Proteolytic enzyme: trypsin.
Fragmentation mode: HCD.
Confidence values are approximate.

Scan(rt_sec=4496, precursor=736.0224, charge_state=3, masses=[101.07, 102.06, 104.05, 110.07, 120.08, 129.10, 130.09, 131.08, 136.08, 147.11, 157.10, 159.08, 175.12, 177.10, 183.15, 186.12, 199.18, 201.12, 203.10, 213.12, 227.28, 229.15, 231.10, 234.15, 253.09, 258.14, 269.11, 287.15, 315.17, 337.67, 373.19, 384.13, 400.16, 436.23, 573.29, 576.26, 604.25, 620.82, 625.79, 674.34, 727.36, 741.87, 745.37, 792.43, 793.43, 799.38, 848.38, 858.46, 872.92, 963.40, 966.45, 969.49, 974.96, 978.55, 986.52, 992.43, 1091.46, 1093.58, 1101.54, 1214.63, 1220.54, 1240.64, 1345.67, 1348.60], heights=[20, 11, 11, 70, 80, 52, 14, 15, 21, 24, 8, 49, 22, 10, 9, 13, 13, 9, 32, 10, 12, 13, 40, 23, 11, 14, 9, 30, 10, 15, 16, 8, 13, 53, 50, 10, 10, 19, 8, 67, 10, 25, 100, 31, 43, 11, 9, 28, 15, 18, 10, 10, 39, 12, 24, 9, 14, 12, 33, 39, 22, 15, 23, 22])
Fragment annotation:
ion	m/z
y1+	175.12
y4+	436.23
y5+	573.29
y5++	287.15
y6+	674.34
y6++	337.67
y7+	745.37
y7++	373.19
y8+	858.46
y9+	986.52
y10+	1101.54
y11+	1214.63
y12+	1345.67
y13++	741.87
y14++	799.38
y15++	872.92
y17++	974.96
b2+	159.08
b3+	258.14
b4+	315.17
b9+	992.43
b11+	1220.54
b12+	1348.60
y7-H2O+	727.36
y9-NH3+	969.49
y17-NH3++	966.45
a2+	131.08
int(GV-CO)	129.10
int(GV)	157.10
int(DH)	253.09
int(HM)	269.11
int(DHM)	384.13
int(FDH)	400.16
immonium Q	101.07
immonium M	104.05
immonium H	110.07
immonium F	120.08
Ranked matches: {"TGVGFFDHMLDQIATHGGFR": "99%"}
Mods: none | Monoisotopic mass: 2205.0426 Da | Precursor mass error: +1.3 ppm | Cleavages seen: 16 of 19 | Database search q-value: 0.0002 | Precursor neutral mass: 2205.045 Da